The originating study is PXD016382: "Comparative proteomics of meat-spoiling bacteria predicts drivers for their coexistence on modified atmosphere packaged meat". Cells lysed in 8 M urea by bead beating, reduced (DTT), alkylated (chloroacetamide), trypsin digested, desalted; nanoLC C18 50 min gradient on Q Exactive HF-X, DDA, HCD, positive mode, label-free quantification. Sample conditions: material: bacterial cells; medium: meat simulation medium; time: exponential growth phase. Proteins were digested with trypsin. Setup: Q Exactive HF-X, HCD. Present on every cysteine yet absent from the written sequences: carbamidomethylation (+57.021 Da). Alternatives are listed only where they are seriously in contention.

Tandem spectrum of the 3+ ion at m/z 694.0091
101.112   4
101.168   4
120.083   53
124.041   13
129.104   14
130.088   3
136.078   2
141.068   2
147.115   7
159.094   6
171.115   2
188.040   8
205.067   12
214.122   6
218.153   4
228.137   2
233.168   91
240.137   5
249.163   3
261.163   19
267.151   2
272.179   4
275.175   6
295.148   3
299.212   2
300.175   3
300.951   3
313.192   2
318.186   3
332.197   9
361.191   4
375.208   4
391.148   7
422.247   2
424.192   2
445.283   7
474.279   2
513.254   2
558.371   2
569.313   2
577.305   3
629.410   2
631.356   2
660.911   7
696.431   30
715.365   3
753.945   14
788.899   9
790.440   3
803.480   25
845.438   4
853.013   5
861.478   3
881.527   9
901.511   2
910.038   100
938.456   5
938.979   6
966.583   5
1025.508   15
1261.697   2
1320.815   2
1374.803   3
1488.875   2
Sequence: GM[Oxidation]WLFFEKPETEFFGAK
ID confidence: 0.99
PTMs: oxidation on M2 | Formula: C101H138N20O26S | Calculated mass: 2078.9812 Da | Precursor error: +11.7 ppm | Share of listed intensity explained: 26% | Backbone bonds with an ion: 11 of 16 | Neutral mass: 2079.005 Da
Ions assigned: 120.08 [Imm-F], 129.10 [y(1)-H2O+], 130.09 [y(1)-NH3+], 141.07 [b(2)-CH4SO+], 147.12 [y(1)+], 159.09 [Imm-W], 205.07 [b(2)+], 218.15 [y(2)+], 275.18 [y(3)+], 391.15 [b(3)+], 422.25 [y(4)+], 424.19 [int FFE], 513.25 [y(9)++], 569.31 [y(5)+], 577.31 [y(10)++], 715.37 [y(12)++], 788.90 [y(13)++], 845.44 [y(14)++], 1025.51 [y(9)+]
Probable co-eluting peptide: FIGGVVDAPERPLVAILGGAK [z=3] - 261.16 [b(2)+], 318.19 [b(3)+], 332.20 [y(4)+], 375.21 [b(4)+], 445.28 [y(5)+], 474.28 [b(5)+], 558.37 [y(6)+], 629.41 [y(7)+], 1320.82 [y(13)+]